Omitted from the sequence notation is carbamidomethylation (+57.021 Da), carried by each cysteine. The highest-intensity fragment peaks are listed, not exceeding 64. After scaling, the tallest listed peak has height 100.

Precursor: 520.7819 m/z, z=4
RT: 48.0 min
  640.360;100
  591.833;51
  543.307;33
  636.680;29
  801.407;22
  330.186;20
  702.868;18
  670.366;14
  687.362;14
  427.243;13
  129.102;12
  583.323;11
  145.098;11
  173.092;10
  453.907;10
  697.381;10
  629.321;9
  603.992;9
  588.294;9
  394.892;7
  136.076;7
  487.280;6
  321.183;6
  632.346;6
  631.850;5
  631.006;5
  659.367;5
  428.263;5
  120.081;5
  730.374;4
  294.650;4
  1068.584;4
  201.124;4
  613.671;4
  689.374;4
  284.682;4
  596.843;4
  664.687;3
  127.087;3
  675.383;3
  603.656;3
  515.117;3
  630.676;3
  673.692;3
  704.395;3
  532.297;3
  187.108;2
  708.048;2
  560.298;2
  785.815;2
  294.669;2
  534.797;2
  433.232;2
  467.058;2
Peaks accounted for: 330.186 y9+++, 543.307 y10++ +P, 591.833 y11++ +P, 394.892 y11+++, 640.360 y12++ +P, 427.243 y12+++, 697.381 y13++ +N, 603.656 y16+++ +RCV, 636.680 y17+++ +V, 670.366 y18+++ +T, 173.092 b2 +AT, 428.263 b4 +VR, 588.294 b5 +C, 294.650 b5++, 687.362 b6 +V, 801.407 b7 +N, 1068.584 y10-NH3, 534.797 y10-NH3++, 583.323 y11-NH3++, 631.850 y12-NH3++, 145.098 a2, 560.298 a5, 659.367 a6, 187.108 int(VS), 201.124 int(TV), 632.346 y12-NH3++ isotope
Best hit: ATVRCVNPPPLAERRVSAS (prob. 99%)
Modifications: only the fixed ones; Chemical formula: C87H150N30O27S; Calculated monoisotopic mass: 2079.1007 Da; Mass error: -1.1 ppm; Intensity explained: 74%; Bonds covered: 10 of 18

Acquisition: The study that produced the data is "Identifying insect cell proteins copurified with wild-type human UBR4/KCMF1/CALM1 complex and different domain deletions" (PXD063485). Taxon: Trichoplusia ni. The sample: strain: High Five cells; material: purified recombinant human UBR4/KCMF1/CALM1 complex with copurified insect proteins; extract: HisTrap affinity and size-exclusion purification. The peptides come from proteins digested with Asp-N. MS2 spectra: HCD, acquired on Orbitrap Exploris 480.